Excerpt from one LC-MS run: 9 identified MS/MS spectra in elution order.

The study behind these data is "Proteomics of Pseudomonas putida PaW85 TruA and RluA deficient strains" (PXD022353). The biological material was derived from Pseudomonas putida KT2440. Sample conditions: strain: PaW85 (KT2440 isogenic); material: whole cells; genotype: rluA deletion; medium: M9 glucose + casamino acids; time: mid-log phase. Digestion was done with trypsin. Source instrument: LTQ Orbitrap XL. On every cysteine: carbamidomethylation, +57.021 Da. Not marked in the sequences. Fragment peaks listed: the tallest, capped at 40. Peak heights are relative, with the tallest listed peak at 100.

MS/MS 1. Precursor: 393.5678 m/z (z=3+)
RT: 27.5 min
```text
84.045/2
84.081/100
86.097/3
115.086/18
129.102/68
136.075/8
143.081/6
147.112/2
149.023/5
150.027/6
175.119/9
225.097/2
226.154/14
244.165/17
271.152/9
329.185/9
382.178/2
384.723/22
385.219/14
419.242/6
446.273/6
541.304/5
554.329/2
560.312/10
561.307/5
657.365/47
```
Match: AAAKPKAPAEPK (prob. 0.99)
Chemical formula: C53H91N15O15 | Error: -0.3 ppm | Protein's organism: Pseudomonas putida | Residues the ladder does not order: A3-K4, P5-A7, P8-E10
Marked peaks: {"84.045": "Imm-E-H2O", "84.081": "Imm-K-NH3", "115.086": "a2", "129.102": "y1-H2O", "143.081": "b2", "147.112": "y1", "226.154": "y2-H2O", "244.165": "y2", "271.152": "y5 2+", "419.242": "y8 2+", "554.329": "y11 2+"}

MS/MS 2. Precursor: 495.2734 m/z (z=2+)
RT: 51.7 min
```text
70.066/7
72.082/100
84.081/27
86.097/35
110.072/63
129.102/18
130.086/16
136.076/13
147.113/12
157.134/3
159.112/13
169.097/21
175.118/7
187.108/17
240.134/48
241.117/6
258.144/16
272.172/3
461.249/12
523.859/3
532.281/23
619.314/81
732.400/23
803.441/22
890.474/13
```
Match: VSALSAASQR (prob. 0.99)
Chemical formula: C40H72N14O15 | Error: +2.1 ppm | Protein's organism: Pseudomonas putida | Residues the ladder does not order: A7-Q9
Marked peaks: {"72.082": "Imm-V", "86.097": "Imm-L/I", "159.112": "a2", "169.097": "b2-H2O", "175.118": "y1", "187.108": "b2", "240.134": "b3-H2O", "258.144": "b3", "461.249": "y4", "532.281": "y5", "619.314": "y6", "732.400": "y7", "803.441": "y8", "890.474": "y9"}

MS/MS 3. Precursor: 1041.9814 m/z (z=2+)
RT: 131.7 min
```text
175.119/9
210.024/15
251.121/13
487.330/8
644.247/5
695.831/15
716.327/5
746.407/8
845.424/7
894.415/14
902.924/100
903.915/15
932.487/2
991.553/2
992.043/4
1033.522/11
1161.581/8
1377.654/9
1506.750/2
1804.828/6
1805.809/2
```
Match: MFPSNETDQTWSGDLAKR (prob. 0.90)
Chemical formula: C89H135N25O31S | Error: +0.3 ppm | Residues the ladder does not order: M1-F2, P3-E6, T7-D8, S12-D14, L15-K17
Marked peaks: {"175.119": "y1", "251.121": "a2", "487.330": "y4", "644.247": "PSNETD internal", "746.407": "y7", "894.415": "y16-NH3 2+", "902.924": "y16 2+", "932.487": "y8", "1033.522": "y9", "1161.581": "y10", "1377.654": "y12", "1804.828": "y16"}

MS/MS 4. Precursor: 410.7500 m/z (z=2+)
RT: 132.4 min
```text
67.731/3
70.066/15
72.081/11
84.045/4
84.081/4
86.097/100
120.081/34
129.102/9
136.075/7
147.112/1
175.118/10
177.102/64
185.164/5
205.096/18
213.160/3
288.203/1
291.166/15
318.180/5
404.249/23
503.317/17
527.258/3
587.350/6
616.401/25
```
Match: GFLVLGSK (prob. 0.99)
Chemical formula: C39H65N9O10 | Error: +0.0 ppm | Protein's organism: Pseudomonas putida | Residues the ladder does not order: G1-F2
Marked peaks: {"72.081": "Imm-V", "84.081": "Imm-K-NH3", "86.097": "Imm-L/I", "120.081": "Imm-F", "129.102": "y1-H2O", "147.112": "y1", "177.102": "a2", "185.164": "LV-CO internal", "205.096": "b2", "213.160": "LV internal", "291.166": "y3", "318.180": "b3", "404.249": "y4", "503.317": "y5", "587.350": "b6", "616.401": "y6"}

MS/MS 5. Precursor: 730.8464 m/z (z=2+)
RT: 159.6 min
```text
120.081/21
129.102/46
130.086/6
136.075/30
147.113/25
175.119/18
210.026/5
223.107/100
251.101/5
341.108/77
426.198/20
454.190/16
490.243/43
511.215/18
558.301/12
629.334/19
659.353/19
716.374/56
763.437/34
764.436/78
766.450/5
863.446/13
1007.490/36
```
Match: [Gln->pyro-Glu]-QGGDLGSFGPGQMVK (prob. 0.99)
Chemical formula: C63H97N17O21S | Error: +1.2 ppm | Protein's organism: Pseudomonas putida | Residues the ladder does not order: Q1-D4, P10-V14
Marked peaks: {"120.081": "Imm-F", "129.102": "y1-H2O", "130.086": "y1-NH3", "147.113": "y1", "341.108": "b4", "426.198": "a5", "454.190": "b5", "511.215": "b6", "659.353": "y6", "716.374": "y7", "863.446": "y8", "1007.490": "y10"}

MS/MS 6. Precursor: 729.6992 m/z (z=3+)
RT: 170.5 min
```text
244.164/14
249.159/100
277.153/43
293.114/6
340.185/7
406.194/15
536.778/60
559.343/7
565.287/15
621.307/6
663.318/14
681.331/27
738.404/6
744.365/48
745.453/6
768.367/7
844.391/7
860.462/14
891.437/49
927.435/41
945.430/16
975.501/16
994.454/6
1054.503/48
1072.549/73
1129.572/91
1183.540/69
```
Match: SQHQTVYTIGPDDSVLDALK (prob. 0.90)
Chemical formula: C95H151N25O34 | Error: -4.5 ppm | Protein's organism: Pseudomonas putida | Residues the ladder does not order: S1-V6, S14-V15, L16-K20
Marked peaks: {"536.778": "y10 2+", "559.343": "y5", "565.287": "y11 2+", "663.318": "b6-H2O", "681.331": "b6", "745.453": "y7", "844.391": "b7", "860.462": "y8", "927.435": "b8-H2O", "945.430": "b8", "975.501": "y9", "1072.549": "y10", "1129.572": "y11"}

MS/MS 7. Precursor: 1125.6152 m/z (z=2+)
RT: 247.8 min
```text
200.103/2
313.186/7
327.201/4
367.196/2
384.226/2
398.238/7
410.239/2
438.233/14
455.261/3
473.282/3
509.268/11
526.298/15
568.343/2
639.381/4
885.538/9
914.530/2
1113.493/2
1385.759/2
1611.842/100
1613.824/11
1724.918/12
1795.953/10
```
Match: QALAAALPEGTLNDWLLGQIR (prob. 0.90)
Chemical formula: C101H164N28O30 | Error: -0.4 ppm | Protein's organism: Pseudomonas putida | Residues the ladder does not order: Q1-A2, P8-E9, G10-D14, W15-L17, G18-R21
Marked peaks: {"200.103": "b2", "313.186": "b3", "327.201": "ALAA internal", "367.196": "b4-NH3", "384.226": "b4", "438.233": "b5-NH3", "455.261": "b5", "473.282": "y4", "509.268": "b6-NH3", "526.298": "b6", "639.381": "b7", "885.538": "y7", "1385.759": "y12", "1611.842": "y14", "1724.918": "y15", "1795.953": "y16"}

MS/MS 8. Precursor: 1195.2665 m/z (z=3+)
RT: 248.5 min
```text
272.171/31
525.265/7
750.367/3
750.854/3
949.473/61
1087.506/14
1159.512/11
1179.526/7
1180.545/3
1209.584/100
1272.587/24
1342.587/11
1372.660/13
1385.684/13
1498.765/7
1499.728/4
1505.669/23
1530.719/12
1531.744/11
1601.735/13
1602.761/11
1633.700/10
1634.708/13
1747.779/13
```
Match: ILPQMVEADSGMIINIGSIAGTYPYPGGNVYGASK (prob. 0.90)
Chemical formula: C160H251N39O50S2 | Error: +1.1 ppm | Protein's organism: Pseudomonas putida | Residues the ladder does not order: I1-M12, N15-I19, G21-T22, P24-Y25, P26-V30, Y31-K35
Marked peaks: {"525.265": "y5", "949.473": "y10", "1209.584": "y12", "1272.587": "b12", "1372.660": "y13", "1385.684": "b13", "1498.765": "b14", "1530.719": "y15", "1601.735": "y16"}

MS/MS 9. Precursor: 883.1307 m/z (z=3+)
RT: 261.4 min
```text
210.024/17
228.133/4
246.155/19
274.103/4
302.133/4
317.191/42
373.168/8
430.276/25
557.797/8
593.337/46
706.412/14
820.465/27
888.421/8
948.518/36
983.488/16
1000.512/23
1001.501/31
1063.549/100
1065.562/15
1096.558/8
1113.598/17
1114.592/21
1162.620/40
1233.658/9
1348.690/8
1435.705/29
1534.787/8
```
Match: LNGMGLSDVLIVSDAVDQNLYLAAR (prob. 0.99)
Chemical formula: C115H191N31O38S | Error: +0.6 ppm | Protein's organism: Pseudomonas putida | Residues the ladder does not order: L1-N2, G3-L10, A24-R25
Marked peaks: {"228.133": "b2", "246.155": "y2", "274.103": "SDA internal", "302.133": "SDV internal", "317.191": "y3", "373.168": "GLSD internal", "430.276": "y4", "593.337": "y5", "706.412": "y6", "820.465": "y7", "948.518": "y8", "983.488": "b10-NH3", "1000.512": "b10", "1063.549": "y9", "1096.558": "b11-NH3", "1113.598": "b11", "1162.620": "y10", "1233.658": "y11", "1348.690": "y12", "1435.705": "y13", "1534.787": "y14"}